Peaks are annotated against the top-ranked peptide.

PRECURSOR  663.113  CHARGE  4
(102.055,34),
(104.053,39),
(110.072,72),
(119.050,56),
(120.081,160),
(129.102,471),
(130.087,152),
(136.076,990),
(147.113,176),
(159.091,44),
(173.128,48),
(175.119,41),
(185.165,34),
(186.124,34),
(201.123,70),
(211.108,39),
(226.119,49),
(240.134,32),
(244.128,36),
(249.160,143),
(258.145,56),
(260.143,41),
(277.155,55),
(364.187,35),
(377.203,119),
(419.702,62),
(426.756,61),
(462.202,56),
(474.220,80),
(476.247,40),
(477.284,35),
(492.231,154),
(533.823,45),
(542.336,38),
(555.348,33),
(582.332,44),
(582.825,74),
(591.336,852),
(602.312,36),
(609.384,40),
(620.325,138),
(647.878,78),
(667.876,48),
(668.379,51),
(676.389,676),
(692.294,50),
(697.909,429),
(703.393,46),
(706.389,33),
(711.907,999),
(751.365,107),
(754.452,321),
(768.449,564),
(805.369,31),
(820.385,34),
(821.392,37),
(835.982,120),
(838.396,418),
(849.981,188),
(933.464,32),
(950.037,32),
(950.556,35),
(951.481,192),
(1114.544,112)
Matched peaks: {"y1 +K": 147.113, "y3 +TE": 377.203, "y4 +D": 492.231, "y5 +K": 620.325, "y6 +M": 751.365, "y7 +S": 838.396, "y7(2+)": 419.702, "y8 +L": 951.481, "y8(2+)": 476.247, "y9 +Y": 1114.544, "b7(2+)": 426.756, "b8(2+) +T": 477.284, "b9(2+) +I": 533.823, "b10(2+) +D": 591.336, "b11(2+) +L": 647.878, "b12(2+) +G": 676.389, "b13(2+) +A": 711.907, "b14(2+) +L": 768.449, "b15(2+) +Y": 849.981, "b17(2+) +LS": 950.037, "y1-18": 129.102, "y1-17": 130.087, "y2-18": 258.145, "y4-18": 474.220, "y5-18": 602.312, "y7-18": 820.385, "y8-18": 933.464, "b5-17": 609.384, "b10-18(2+)": 582.332, "b10-17(2+)": 582.825, "b12-17(2+)": 667.876, "b13-17(2+)": 703.393, "int(SI-28)": 173.128, "int(SI)": 201.123, "int(KD)": 244.128, "int(LY-28)": 249.160, "int(MK)": 260.143, "int(LY)": 277.155, "int(YLS)": 364.187, "int(SMKD)": 462.202, "imm. E": 102.055, "imm. M": 104.053, "imm. Y": 136.076, "b12-17(2+) M+1": 668.379}
Best candidate: RSIRLPETIDLGALYLSMKDTEK [very high]
Modified residues: none; Chemical formula: C116H197N31O37S; Theoretical neutral mass: 2648.4207 Da; Protein: Pleckstrin (PLEK, P08567); Protein positions: 116-138; Precursor neutral mass: 2648.423 Da

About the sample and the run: Taxonomy: Homo sapiens. Protein digestion was performed with trypsin. Ions fragmented via HCD.